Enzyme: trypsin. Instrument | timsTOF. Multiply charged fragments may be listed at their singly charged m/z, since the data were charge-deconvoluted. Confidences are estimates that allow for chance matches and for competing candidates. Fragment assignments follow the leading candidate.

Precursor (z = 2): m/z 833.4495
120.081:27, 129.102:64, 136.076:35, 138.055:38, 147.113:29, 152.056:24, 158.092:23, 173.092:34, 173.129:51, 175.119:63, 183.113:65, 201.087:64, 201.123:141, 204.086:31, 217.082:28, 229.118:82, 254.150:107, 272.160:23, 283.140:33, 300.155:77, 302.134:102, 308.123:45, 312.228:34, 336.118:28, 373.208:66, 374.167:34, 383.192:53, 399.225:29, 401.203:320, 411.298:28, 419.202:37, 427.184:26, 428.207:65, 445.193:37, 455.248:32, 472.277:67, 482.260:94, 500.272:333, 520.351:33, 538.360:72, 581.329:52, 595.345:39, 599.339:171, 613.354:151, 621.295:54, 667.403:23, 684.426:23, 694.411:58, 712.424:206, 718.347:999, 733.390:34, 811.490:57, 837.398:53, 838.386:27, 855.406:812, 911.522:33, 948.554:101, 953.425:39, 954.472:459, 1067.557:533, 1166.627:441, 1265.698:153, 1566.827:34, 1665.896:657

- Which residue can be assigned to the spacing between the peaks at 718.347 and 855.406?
  The residue mass of histidine (H) is 137.059, which matches the gap of 137.059.

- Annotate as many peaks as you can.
  175.119 (y1 +R), 621.295 (y7), 718.347 (y8 +P), 855.406 (y9 +H), 428.207 (y9^2), 954.472 (y10 +V), 1067.557 (y11 +L), 1166.627 (y12 +V), 1265.698 (y13 +V), 733.390 (y15^2 +AE), 1566.827 (y16 +T), 201.123 (b2 +VT), 272.160 (b3 +A), 401.203 (b4 +E), 500.272 (b5 +V), 599.339 (b6 +V), 712.424 (b7 +L), 811.490 (b8 +V), 948.554 (b9 +H), 158.092 (y1-NH3), 837.398 (y9-H2O), 838.386 (y9-NH3), 419.202 (y9-H2O^2), 183.113 (b2-H2O), 254.150 (b3-H2O), 383.192 (b4-H2O), 482.260 (b5-H2O), 581.329 (b6-H2O), 694.411 (b7-H2O), 173.129 (a2), 373.208 (a4), 472.277 (a5), 684.426 (a7), 1665.896 (precursor), 173.092 (internal TA), 201.087 (internal AE), 229.118 (internal EV), 300.155 (internal AEV), 302.134 (internal TAE), 312.228 (internal VVL), 399.225 (internal AEVV), 411.298 (internal VVLV)

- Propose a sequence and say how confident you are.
  - VTAEVVLVHPGGGSTSR | almost certain, 99%

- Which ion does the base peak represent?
  The identity of the m/z 718.347 peak is y8: the last 8 residues (PGGGSTSR), charge 1+.

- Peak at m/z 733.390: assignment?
  The m/z 733.390 peak is y15^2, meaning the last 15 residues (AEVVLVHPGGGSTSR), charge 2+.